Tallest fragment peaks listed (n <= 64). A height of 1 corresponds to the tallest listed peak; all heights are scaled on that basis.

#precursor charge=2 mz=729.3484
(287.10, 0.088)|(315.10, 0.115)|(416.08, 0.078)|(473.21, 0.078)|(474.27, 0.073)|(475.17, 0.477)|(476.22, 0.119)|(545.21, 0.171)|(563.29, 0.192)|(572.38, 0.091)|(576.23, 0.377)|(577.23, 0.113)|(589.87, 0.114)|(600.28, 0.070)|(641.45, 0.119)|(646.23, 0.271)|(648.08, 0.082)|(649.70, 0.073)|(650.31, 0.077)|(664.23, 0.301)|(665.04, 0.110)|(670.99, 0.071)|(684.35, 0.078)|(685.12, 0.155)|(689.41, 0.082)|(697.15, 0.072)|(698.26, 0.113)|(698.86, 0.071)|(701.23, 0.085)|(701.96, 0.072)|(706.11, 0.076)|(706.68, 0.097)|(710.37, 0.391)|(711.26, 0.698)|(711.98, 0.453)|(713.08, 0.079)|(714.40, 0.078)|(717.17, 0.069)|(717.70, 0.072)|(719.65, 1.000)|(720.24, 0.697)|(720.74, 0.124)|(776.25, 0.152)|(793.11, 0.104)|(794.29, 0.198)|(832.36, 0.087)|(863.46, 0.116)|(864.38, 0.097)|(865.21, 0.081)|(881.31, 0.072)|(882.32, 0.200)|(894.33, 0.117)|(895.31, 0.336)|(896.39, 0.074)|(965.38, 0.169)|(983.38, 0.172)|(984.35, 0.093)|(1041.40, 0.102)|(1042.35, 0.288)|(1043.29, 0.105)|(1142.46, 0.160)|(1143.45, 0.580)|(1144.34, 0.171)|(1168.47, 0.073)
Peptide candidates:
1) SLGASESSYTSVNR: 90%
Formula: C59H96N18O25
Monoisotopic mass: 1456.6794 Da
Mass error: +2.0 ppm
Matched intensity: 28%
Bonds covered: 4 of 13
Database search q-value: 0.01
Residues the ladder does not order: S1-S5, S7-Y9, S11-R14
Peaks accounted for: [(416.08, "b_5"), (475.17, "y_4"), (476.22, "y_4 isotope"), (545.21, "b_6"), (576.23, "y_5"), (577.23, "y_5 isotope"), (701.23, "b_8-H2O"), (720.24, "prec-H2O 2+"), (882.32, "b_9"), (965.38, "b_10-H2O"), (983.38, "b_10"), (984.35, "b_10 isotope"), (1042.35, "y_9"), (1043.29, "y_9 isotope")]

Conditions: Sampled organism(s): Homo sapiens. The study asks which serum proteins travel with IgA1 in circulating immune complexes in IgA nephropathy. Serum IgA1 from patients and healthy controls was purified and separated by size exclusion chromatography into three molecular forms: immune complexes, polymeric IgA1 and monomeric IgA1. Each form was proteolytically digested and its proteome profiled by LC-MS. Conditions of this sample: material: blood serum; extract: monomeric IgA1 fraction. Enzymatic digestion was performed using trypsin. These spectra were measured on LTQ Orbitrap Velos. Fragments were measured at unit resolution, so match them within 0.5 m/z.